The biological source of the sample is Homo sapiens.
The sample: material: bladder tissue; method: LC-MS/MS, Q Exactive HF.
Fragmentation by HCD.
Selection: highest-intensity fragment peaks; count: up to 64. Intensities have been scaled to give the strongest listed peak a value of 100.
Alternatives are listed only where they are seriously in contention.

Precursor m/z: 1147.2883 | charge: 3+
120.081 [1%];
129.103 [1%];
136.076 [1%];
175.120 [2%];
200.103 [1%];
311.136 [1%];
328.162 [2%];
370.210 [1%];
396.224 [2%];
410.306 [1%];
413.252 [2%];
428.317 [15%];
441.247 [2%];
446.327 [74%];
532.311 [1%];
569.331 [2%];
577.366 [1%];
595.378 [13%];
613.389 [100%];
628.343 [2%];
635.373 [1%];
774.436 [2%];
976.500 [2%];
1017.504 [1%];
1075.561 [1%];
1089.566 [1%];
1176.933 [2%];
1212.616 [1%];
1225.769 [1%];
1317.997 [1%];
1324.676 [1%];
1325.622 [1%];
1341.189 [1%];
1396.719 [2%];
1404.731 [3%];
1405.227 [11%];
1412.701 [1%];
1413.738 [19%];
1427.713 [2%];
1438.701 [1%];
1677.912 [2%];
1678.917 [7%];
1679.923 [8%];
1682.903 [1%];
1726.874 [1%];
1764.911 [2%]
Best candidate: RSLTRQLQFLETQLAQVSQHVSDLEEQKK, probability 90%
Modifications: none; Matched intensity: 15%; Bond coverage: 7 of 28; Protein: FYVE and coiled-coil domain-containing protein 1 (FYCO1, Q9BQS8); Position in protein: 509-537; Taxon: Homo sapiens; Precursor neutral mass: 3438.843 Da
Fragment annotation: y24 2+ = 1413.74, y24-NH3 2+ = 1405.23, y24-H2O 2+ = 1404.73, y8 = 976.50, y12 = 1427.71, y6 = 774.44, b4-NH3 = 441.25, y1-H2O = 129.10, y10 = 1212.62, y23-NH3 2+ = 1341.19, y4 = 532.31, imm. F = 120.08, y9 = 1075.56